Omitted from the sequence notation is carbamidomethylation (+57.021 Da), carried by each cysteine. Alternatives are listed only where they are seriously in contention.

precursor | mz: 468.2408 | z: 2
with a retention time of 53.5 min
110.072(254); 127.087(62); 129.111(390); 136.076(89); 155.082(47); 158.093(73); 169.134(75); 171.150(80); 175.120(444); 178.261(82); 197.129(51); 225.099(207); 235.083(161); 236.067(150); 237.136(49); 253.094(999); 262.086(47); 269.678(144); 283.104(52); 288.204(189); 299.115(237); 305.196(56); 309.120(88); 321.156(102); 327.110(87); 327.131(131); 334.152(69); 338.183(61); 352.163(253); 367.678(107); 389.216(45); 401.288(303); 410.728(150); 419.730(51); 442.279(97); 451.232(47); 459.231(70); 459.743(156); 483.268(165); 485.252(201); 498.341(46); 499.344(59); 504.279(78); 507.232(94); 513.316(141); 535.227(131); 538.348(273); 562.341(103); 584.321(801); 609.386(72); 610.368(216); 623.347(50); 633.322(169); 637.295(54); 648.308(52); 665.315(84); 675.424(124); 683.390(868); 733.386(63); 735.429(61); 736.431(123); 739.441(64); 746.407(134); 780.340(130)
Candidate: DHVVFYR, 0.99
Mods: none
Elemental formula: C44H62N12O11
Calculated mass: 934.4661 Da
Error: +1.0 ppm
Explained intensity: 48%
Bond coverage: 6 of 6
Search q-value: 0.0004
Measured neutral mass: 934.467 Da
Marked peaks:
Imm-H 110.072
Imm-Y 136.076
y1-NH3 158.093
y1 175.120
a2 225.099
b2-H2O 235.083
int HV 237.136
b2 253.094
y2-NH3 321.156
b3-H2O 334.152
y2 338.183
b3 352.163
y6^2 410.728
b4 451.232
parent-H2O^2 459.231
y3 485.252
y4 584.321
y5 683.390

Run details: The sample was prepared from Rhizobium etli CFN 42. The sample: strain: CFN42; material: free-living cells; setting: free-living culture; time: 6 h growth; medium: minimal medium with ammonium chloride and succinate. The proteins had been digested by trypsin. The spectra come from LTQ, and fragmentation was by HCD.